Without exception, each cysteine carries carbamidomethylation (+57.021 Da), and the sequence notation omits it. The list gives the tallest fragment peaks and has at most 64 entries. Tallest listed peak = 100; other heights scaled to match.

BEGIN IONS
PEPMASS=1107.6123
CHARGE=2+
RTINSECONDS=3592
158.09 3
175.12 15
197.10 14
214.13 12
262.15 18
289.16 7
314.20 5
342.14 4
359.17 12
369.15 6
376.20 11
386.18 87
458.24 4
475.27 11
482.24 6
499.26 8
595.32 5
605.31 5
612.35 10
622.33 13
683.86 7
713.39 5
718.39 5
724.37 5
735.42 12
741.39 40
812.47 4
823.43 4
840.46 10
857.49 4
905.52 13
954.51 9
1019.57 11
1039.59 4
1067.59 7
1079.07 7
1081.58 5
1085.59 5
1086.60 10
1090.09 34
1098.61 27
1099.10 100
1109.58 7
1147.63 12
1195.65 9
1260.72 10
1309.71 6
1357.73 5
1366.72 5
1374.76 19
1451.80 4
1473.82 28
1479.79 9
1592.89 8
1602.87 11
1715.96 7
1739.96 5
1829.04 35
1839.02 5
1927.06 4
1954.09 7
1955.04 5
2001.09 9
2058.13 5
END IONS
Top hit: GRGDLLEVNLQNGILFVNSR
Estimated probability: 99%
Chemical formula: C96H160N30O30
Calculated monoisotopic mass: 2213.1917 Da
Error: +8.3 ppm
Share of listed intensity explained: 86%
Precursor neutral mass: 2213.210 Da
Identified fragments: y1-NH3 = 158.09 | y1 = 175.12 | b2-NH3 = 197.10 | b2 = 214.13 | y2 = 262.15 | y3-NH3 = 359.17 | b4-NH3 = 369.15 | y3 = 376.20 | b4 = 386.18 | y4-NH3 = 458.24 | y4 = 475.27 | b5-NH3 = 482.24 | b5 = 499.26 | b6-NH3 = 595.32 | y5-NH3 = 605.31 | b6 = 612.35 | y5 = 622.33 | b13 2+ = 683.86 | a7 = 713.39 | y6-NH3 = 718.39 | b7-NH3 = 724.37 | y6 = 735.42 | b7 = 741.39 | a8 = 812.47 | b8-NH3 = 823.43 | b8 = 840.46 | y8 = 905.52 | b9 = 954.51 | y9 = 1019.57 | a10 = 1039.59 | b10 = 1067.59 | p-H2O 2+ = 1098.61 | p-NH3 2+ = 1099.10 | y10 = 1147.63 | b11 = 1195.65 | y11 = 1260.72 | y12-NH3 = 1357.73 | b13 = 1366.72 | y12 = 1374.76 | a14 = 1451.80 | y13 = 1473.82 | b14 = 1479.79 | b15 = 1592.89 | y14 = 1602.87 | y15 = 1715.96 | b16 = 1739.96 | y16 = 1829.04 | b17 = 1839.02 | y18 = 2001.09

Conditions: The sample was prepared from Homo sapiens. The sample was digested using trypsin. The spectra were recorded with HCD fragmentation.